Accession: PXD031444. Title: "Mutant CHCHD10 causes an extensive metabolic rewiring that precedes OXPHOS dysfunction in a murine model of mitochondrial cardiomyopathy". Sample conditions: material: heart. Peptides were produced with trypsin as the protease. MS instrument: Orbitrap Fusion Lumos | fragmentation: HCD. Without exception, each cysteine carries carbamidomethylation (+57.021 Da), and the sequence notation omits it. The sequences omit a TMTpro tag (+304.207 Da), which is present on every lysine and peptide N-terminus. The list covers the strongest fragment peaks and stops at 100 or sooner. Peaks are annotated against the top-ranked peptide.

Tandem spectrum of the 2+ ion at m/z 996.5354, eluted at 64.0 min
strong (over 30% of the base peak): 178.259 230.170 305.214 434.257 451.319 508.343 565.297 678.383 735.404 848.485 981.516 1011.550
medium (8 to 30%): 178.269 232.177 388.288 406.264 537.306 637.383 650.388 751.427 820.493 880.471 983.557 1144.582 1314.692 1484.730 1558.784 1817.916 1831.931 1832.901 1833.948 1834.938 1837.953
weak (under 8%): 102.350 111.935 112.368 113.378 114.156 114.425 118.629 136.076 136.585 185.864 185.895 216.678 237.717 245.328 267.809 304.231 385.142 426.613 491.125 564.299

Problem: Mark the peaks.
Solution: y1 +K 451.319, y2 +G 508.343, y3 +E 637.383, y4 +N 751.427, y5 +E 880.471, y6 +T 981.516, y7 +Y 1144.582, y9 +GL 1314.692, b1 +E 434.257, b2 +M 565.297, b3 +L 678.383, b4 +G 735.404, b5 +L 848.485, b6 +Y 1011.550, b10 1484.730, a1 406.264, a2 537.306, a3 650.388, a5 820.493, a6 983.557, imm Y 136.076, tag ion 305.214

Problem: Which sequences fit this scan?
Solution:
1. EMLGLYTENEGK: 99%

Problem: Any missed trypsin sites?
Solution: Missed cleavages: none.

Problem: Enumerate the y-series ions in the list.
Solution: y1, y2, y3, y4, y5, y6, y7 and y9.

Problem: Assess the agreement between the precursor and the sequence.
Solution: A theoretical m/z of 996.5338 puts the error at +1.6 ppm.